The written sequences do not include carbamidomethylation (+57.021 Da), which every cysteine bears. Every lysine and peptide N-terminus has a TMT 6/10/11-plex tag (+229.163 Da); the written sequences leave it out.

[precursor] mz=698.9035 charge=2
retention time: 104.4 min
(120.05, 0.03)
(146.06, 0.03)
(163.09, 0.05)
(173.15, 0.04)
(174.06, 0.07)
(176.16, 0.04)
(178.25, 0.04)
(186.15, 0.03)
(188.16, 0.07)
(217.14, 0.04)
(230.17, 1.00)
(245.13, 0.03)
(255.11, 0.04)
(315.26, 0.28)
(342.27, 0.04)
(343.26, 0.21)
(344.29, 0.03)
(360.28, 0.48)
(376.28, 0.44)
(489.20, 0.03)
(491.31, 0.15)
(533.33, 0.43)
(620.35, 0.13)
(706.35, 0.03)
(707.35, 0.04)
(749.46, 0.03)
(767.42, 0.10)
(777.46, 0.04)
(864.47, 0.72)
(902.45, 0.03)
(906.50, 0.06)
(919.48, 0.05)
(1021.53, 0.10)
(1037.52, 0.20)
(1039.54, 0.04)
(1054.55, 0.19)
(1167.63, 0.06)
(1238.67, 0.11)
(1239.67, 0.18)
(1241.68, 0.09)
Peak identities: 217.14 is internal-PF-CO | 230.17 is whole tag | 245.13 is internal-PF | 315.26 is a1 | 343.26 is b1 | 376.28 is y1 | 489.20 is internal-PFED | 491.31 is y2 | 533.33 is b2 | 620.35 is y3 | 749.46 is a4 | 767.42 is y4 | 777.46 is b4 | 864.47 is y5 | 906.50 is b5 | 1021.53 is b6 | 1037.52 is y6-NH3 | 1054.55 is y6
Peptide call: IW[Trp->Kynurenin]PFEDK
ID confidence: 0.90
Share of listed intensity explained: 72%; Bond coverage: 6 of 6; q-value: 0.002; Protein: 5-methylthioadenosine/S-adenosylhomocysteine deaminase (mtaD, B8FRL9); Protein positions: 91-97; Species: Desulfitobacterium hafniense

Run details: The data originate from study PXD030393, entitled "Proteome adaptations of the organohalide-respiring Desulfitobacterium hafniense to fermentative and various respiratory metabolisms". The sample is from Desulfitobacterium hafniense DCB-2. Protein digestion was performed with trypsin. Spectra from Orbitrap Fusion Lumos, fragmentation method HCD.